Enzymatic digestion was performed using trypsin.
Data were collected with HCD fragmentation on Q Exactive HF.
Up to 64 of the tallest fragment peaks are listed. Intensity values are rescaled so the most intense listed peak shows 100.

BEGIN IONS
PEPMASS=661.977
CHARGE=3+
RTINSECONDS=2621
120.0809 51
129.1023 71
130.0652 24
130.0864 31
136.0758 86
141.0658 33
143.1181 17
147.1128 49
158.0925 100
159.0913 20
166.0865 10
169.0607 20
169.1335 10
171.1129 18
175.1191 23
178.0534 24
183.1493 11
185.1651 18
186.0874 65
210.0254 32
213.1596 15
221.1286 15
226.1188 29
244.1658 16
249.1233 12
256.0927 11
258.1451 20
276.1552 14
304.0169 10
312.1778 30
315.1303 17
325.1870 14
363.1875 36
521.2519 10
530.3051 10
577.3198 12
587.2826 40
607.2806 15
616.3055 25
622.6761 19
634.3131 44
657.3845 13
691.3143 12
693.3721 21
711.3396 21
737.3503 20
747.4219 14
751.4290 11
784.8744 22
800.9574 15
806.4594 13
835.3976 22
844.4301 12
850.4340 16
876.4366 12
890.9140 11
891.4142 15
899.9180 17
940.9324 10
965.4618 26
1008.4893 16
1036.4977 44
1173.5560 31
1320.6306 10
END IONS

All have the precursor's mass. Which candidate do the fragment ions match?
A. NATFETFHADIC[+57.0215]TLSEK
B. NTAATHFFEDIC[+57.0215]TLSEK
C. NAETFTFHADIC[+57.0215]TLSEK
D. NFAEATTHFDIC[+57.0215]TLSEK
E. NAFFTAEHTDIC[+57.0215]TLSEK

Result: C, NAETFTFHADIC[+57.0215]TLSEK. Count of matched b and y ions: 14 for A, 7 for B, 17 for C, 7 for D and 9 for E.

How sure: 0.99
Annotated peaks: imm. F = 120.0809 | y1-H2O+ = 129.1023 | y1-NH3+ = 130.0864 | y1+ = 147.1128 | a2+ = 158.0925 | b2-NH3+ = 169.0607 | b2+ = 186.0874 | int(TF-CO) = 221.1286 | int(TF) = 249.1233 | y2-H2O+ = 258.1451 | y2+ = 276.1552 | b3+ = 315.1303 | y3+ = 363.1875 | y5+ = 577.3198 | y10++ = 587.2826 | y12++ = 711.3396 | y6+ = 737.3503 | y13++ = 784.8744 | y14++ = 835.3976 | y7+ = 850.4340 | y15-H2O++ = 890.9140 | y15-NH3++ = 891.4142 | y15++ = 899.9180 | y8+ = 965.4618 | y9+ = 1036.4977 | y10+ = 1173.5560 | y11+ = 1320.6306